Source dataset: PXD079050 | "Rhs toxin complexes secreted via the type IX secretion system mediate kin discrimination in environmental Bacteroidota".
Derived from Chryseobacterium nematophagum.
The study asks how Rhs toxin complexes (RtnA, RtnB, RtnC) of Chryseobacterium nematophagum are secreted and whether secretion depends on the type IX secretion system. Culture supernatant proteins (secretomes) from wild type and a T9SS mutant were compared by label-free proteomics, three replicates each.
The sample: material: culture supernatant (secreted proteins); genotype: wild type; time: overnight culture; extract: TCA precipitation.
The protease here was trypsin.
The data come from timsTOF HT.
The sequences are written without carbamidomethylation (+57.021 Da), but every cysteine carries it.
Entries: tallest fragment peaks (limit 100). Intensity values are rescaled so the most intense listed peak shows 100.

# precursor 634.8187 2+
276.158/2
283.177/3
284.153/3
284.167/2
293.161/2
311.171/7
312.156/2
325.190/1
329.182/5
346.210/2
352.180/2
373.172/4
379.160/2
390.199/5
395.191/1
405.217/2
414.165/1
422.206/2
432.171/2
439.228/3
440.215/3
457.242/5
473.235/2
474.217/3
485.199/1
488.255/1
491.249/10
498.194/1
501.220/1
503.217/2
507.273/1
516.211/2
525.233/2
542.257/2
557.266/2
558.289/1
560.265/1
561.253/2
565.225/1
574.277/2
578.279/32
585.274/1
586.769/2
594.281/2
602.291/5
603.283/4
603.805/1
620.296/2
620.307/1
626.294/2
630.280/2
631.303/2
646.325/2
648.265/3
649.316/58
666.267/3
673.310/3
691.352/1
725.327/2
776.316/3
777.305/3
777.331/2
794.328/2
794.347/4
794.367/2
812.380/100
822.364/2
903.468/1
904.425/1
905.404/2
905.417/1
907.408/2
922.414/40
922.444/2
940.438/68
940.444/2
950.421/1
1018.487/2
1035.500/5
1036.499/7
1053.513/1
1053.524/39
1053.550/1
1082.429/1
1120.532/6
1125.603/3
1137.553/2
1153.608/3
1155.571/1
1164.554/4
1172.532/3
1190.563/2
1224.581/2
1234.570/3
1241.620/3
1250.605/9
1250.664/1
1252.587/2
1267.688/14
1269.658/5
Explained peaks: 276.158 = y2 | 311.171 = b3-H2O | 312.156 = b3-NH3 | 329.182 = b3 | 373.172 = y3-NH3 | 390.199 = y3 | 405.217 = int(LQY) | 432.171 = int(STNE) | 439.228 = b4-H2O | 440.215 = b4-NH3 | 457.242 = b4 | 473.235 = y4-H2O | 474.217 = y4-NH3 | 491.249 = y4 | 560.265 = y5-H2O | 561.253 = y5-NH3 | 578.279 = y5 | 602.291 = b5-H2O | 603.283 = b5-NH3 | 620.307 = b5 | 626.294 = precursor-NH3²⁺ | 631.303 = y6-H2O | 649.316 = y6 | 794.367 = y7-H2O | 812.380 = y7 | 940.438 = y8 | 1036.499 = y9-NH3 | 1053.524 = y9 | 1137.553 = y10-NH3
Top hit: NTLQYASTNEK
Confidence in the match: probable
PTMs: none
Molecular formula: C53H85N15O21
Error: +14.5 ppm
Matched intensity: 65%
Protein match: DUF4377 domain-containing protein (D1632_09285, A0A3M7LDV6)
Species: Chryseobacterium nematophagum
Measured neutral mass: 1267.623 Da